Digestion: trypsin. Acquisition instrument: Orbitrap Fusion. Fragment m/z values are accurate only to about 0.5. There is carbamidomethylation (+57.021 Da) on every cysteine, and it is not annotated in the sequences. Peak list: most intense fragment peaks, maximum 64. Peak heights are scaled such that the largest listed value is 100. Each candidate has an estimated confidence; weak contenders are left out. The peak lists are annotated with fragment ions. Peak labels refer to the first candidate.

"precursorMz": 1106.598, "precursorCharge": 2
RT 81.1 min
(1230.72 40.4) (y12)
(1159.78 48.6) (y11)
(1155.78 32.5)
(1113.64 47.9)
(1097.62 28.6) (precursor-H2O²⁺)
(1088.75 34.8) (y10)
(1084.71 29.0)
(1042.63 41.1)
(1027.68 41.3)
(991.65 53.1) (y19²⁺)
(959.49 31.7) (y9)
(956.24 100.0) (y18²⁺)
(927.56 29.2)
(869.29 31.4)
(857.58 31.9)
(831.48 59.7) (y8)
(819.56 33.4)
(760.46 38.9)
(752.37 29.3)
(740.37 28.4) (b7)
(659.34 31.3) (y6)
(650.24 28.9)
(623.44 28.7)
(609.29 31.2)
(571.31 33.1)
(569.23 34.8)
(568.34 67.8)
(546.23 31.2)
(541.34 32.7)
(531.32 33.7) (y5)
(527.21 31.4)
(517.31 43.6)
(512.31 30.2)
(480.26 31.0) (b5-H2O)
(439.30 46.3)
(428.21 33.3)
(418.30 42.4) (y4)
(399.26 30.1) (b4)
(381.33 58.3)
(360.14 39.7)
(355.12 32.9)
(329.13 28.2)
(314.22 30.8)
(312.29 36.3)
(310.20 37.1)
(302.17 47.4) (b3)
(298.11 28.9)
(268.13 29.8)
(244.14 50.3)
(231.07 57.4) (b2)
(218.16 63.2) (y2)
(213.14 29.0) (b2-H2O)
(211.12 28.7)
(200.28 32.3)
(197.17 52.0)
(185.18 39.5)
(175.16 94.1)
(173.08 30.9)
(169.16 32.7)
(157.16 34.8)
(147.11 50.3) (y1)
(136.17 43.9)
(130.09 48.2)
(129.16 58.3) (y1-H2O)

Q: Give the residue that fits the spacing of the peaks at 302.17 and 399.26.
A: A residue mass of 97.05, that of proline (P), matches the observed gap of 97.09.

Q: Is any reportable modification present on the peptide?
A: No reportable modification.

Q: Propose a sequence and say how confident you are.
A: MVAPVLEEIAAEKGDQLTVAK
Conf.: secure, 99%

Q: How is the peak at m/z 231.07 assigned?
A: m/z: 231.07 | Ion: b2 | Description: the first 2 residues (MV), charge 1+

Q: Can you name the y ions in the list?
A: y1, y2, y4, y5, y6, y8, y9, y10, y11, y12, y18 and y19.